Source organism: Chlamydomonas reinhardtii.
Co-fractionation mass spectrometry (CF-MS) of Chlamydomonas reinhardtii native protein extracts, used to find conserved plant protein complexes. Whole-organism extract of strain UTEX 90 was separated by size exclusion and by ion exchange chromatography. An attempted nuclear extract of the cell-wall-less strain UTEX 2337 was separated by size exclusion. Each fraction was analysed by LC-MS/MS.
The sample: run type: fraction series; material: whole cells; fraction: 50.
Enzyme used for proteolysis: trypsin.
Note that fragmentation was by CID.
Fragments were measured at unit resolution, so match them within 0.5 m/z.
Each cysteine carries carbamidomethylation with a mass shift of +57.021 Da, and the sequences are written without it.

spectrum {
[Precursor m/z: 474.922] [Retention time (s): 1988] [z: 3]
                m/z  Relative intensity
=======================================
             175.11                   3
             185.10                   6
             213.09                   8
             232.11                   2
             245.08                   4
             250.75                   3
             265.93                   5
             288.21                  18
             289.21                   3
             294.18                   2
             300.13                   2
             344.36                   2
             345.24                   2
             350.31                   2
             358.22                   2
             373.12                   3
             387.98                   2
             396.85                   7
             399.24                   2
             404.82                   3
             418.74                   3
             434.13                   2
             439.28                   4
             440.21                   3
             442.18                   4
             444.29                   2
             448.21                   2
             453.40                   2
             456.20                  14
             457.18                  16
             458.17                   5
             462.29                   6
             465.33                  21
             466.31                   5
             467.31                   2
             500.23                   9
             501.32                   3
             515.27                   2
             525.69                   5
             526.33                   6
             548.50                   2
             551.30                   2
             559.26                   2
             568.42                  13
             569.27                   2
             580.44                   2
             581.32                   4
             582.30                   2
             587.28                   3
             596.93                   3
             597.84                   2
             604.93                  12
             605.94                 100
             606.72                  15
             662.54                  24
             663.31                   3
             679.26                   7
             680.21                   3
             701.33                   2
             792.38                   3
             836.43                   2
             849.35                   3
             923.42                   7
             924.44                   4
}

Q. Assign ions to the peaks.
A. 175.11 -> y1+ | 185.10 -> a2+ | 213.09 -> b2+ | 288.21 -> y2+ | 373.12 -> b3+ | 418.74 -> b8++ | 462.29 -> b9++ | 500.23 -> y4+ | 501.32 -> y4+ isotope | 568.42 -> b11++ | 587.28 -> y5+ | 605.94 -> y11++ | 662.54 -> y12++ | 836.43 -> b8+ | 923.42 -> b9+ | 924.44 -> b9+ isotope

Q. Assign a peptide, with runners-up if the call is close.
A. VLCVHGGLSPDIR
Match confidence: 99%
Could also be: nothing close

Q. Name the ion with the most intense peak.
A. That's y11++ at m/z 605.94, in other words the last 11 residues (CVHGGLSPDIR), charge 2+.